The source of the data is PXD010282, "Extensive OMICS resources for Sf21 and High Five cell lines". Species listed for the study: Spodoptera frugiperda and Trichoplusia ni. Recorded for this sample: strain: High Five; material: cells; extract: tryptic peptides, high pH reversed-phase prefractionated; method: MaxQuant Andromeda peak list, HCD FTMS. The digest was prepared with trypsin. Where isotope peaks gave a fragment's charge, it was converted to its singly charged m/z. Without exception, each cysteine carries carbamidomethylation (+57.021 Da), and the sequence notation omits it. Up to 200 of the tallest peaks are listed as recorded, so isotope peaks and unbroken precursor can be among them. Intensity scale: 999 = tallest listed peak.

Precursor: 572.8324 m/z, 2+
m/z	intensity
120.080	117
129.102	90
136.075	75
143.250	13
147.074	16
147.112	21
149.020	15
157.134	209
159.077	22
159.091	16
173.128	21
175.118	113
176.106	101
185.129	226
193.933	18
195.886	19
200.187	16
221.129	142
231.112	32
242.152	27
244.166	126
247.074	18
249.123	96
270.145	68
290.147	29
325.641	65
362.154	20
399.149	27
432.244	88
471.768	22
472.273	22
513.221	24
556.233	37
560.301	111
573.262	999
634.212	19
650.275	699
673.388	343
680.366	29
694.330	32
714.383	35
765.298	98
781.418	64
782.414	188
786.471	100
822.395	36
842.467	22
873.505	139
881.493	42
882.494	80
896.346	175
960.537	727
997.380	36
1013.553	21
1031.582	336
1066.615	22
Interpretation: LASSLLQSTPK
How sure: very high
Close rivals: none found
Modified residues: none
Elemental formula: C50H89N13O17
Calculated mass: 1143.6499 Da
Share of listed intensity explained: 41%
Bond coverage: 9 of 10
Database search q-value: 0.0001
Neutral mass: 1143.650 Da
Order not fixed by the main ion series: S8-T9
Fragment matches: 129.102 y1-H2O, 147.112 y1, 157.134 a2, 159.077 internal AS, 185.129 b2, 242.152 internal LQ, 244.166 y2, 432.244 y4, 471.768 y9-H2O^2, 472.273 b5, 560.301 y5, 673.388 y6, 786.471 y7, 873.505 y8, 960.537 y9, 1031.582 y10